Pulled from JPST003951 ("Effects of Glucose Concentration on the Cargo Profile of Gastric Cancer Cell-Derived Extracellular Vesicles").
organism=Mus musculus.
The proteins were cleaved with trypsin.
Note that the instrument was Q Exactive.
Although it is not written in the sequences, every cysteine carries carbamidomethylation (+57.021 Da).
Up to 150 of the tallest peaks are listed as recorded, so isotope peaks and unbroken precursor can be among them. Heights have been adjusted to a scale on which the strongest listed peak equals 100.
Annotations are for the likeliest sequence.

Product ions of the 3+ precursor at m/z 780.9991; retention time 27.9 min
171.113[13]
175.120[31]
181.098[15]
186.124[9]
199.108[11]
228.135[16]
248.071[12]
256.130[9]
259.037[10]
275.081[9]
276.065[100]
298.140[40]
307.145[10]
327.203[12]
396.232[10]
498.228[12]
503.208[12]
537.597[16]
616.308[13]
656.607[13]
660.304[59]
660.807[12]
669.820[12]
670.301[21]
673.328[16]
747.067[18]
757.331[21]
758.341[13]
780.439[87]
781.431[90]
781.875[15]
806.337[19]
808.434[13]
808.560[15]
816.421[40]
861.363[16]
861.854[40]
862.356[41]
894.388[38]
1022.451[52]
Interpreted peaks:
  175.120 y1
  228.135 int(LN)
  248.071 a2
  275.081 int(NC)
  276.065 b2
  327.203 int(LNV)
  670.301 y5
  757.331 y6
  806.337 y13(2+)
  861.363 y14-H2O(2+)
  861.854 y14-NH3(2+)
  862.356 y14-NH3(2+) M+1
  894.388 y7
  1022.451 y8
Possible identities:
  DCLNVQNCSLDQHSCFTSR (prob. 0.90)
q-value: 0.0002
Protein match: Prostate stem cell antigen (Psca, P57096)
Species: Mus musculus
Precursor neutral mass: 2339.975 Da